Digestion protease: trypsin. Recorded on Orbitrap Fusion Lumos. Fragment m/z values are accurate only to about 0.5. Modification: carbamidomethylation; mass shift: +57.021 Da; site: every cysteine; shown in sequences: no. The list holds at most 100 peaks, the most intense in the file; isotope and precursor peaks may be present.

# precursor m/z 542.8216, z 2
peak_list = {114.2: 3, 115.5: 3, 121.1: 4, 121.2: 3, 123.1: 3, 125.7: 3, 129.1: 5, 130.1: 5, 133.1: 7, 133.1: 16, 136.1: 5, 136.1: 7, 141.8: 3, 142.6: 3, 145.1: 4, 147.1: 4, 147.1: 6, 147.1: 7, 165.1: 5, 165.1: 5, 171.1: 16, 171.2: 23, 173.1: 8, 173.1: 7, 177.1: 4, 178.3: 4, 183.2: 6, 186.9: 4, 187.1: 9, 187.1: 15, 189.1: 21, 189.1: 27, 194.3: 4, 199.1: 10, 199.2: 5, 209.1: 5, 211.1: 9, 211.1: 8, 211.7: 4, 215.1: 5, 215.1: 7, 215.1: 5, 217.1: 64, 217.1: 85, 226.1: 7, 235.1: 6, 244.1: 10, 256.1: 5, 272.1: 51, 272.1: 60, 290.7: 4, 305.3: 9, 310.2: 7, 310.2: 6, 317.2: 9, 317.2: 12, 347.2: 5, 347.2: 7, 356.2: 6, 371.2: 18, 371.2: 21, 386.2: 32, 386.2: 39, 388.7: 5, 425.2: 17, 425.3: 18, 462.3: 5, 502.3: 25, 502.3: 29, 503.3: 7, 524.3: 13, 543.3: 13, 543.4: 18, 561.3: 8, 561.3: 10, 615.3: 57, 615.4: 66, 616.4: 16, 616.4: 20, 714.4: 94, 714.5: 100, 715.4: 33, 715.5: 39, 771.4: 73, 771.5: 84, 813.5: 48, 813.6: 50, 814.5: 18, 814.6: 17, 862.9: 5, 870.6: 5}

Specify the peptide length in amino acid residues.
Length: 11 residues.

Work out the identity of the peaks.
147.1: y1 +K
317.2: y3 +GL
502.3: y5 +NA
615.4: y6 +I
714.5: y7 +V
813.6: y8 +V
173.1: b2 +GD
272.1: b3 +V
371.2: b4 +V
129.1: y1-18
145.1: a2
244.1: a3
503.3: y5 iso1
616.4: y6 iso1
715.4: y7 iso1
814.5: y8 iso1

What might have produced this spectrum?
#1 GDVVVINAGLK | very high, 99%

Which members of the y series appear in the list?
y1, y3, y5, y6, y7 and y8.

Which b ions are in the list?
b2, b3 and b4.